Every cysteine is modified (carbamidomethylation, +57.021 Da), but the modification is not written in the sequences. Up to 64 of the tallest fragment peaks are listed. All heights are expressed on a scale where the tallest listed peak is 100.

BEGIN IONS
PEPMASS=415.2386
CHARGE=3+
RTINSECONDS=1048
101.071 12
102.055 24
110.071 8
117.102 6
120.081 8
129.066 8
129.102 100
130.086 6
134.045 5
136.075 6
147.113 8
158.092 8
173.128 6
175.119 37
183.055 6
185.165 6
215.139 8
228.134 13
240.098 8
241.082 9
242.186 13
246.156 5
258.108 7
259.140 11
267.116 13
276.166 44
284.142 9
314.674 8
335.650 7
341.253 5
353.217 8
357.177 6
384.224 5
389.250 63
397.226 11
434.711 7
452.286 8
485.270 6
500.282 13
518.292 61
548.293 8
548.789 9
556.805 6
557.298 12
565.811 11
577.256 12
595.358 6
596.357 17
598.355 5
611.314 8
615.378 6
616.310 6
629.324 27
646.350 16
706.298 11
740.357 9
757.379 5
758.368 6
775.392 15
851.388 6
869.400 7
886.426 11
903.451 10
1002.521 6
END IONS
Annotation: 175.119 y(1) | 276.166 y(2) | 389.250 y(3) | 518.292 y(4) | 646.350 y(5) | 775.392 y(6) | 903.451 y(7) | 1002.521 y(8) | 565.811 y(9)++ | 242.186 b(2) | 341.253 b(3) | 598.355 b(5) | 158.092 y(1)-NH3 | 259.140 y(2)-NH3 | 500.282 y(4)-H2O | 629.324 y(5)-NH3 | 314.674 y(5)-H2O++ | 757.379 y(6)-H2O | 758.368 y(6)-NH3 | 886.426 y(7)-NH3 | 556.805 y(9)-H2O++ | 557.298 y(9)-NH3++ | 452.286 b(4)-NH3 | 215.139 LT internal | 228.134 VQ internal | 240.098 QE-H2O internal | 258.108 QE internal | 357.177 VQE internal | 485.270 KVQE internal | 101.071 immonium Q | 102.055 immonium E
Sequence: LKVQEQELTR (99%)
Calculated monoisotopic mass: 1242.6932 Da; Bonds covered: 9 of 9; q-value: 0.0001; Species: Homo sapiens; Precursor neutral mass: 1242.694 Da; Order taken from the database: none

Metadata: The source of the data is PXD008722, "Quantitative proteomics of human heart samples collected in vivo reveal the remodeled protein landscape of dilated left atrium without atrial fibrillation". The sample derives from Homo sapiens. Sample conditions: material: right atrium biopsy; clinical group: mitral valve regurgitation; fraction: 10. The peptides result from digestion with trypsin. Instrument: Q Exactive (fragmentation by HCD).